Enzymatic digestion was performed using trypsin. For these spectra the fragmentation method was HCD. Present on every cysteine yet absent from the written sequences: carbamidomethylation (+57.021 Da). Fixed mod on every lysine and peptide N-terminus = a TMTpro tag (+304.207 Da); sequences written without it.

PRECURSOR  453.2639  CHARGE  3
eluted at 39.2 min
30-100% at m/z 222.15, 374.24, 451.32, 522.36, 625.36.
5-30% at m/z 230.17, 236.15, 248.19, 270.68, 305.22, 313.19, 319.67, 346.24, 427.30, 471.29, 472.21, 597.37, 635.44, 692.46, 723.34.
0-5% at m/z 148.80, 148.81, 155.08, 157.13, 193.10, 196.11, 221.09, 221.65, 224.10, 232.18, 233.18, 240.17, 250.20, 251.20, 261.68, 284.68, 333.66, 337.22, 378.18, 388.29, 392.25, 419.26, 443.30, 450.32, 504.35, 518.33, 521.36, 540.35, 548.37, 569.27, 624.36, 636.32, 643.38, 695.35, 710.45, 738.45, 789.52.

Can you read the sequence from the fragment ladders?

The neutral mass of the precursor (m/z 453.2639, 3+) is 1356.770 Da.

Take water plus a proton (19.018) as the start and read the y series from the C-terminus:
y1 451.32: +432.30 = K(+304.21)
y2 522.36: +71.04 = A
y3 635.44: +113.08 = L/I
y4 692.46: +57.02 = G
y5 789.52: +97.06 = P
Between the last y ion and the whole peptide (MH+): 568.26 = an unread stretch

From the N-terminus, the b series, with one proton (1.007) as its origin:
b1 472.21: +471.20 = S(+79.97) with the terminal +304.21
b2 569.27: +97.06 = P
b4 723.34: +154.07 = a gap consistent with G + P
Subtract the last b ion from the whole peptide (MH+, less water): 616.43 = an unread stretch

Matched to S(+79.97)PPGLAK, 1356.766 Da calc. The ladders do not distinguish L from I.

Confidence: 0.99
Assigned peaks: {"155.08": "internal PG", "261.68": "y2^2", "305.22": "intact tag", "451.32": "y1", "471.29": "b2-H3PO4", "472.21": "b1", "504.35": "y2-H2O", "522.36": "y2", "569.27": "b2", "625.36": "b4-H3PO4", "635.44": "y3", "692.46": "y4", "695.35": "a4", "723.34": "b4", "738.45": "b5-H3PO4", "789.52": "y5"}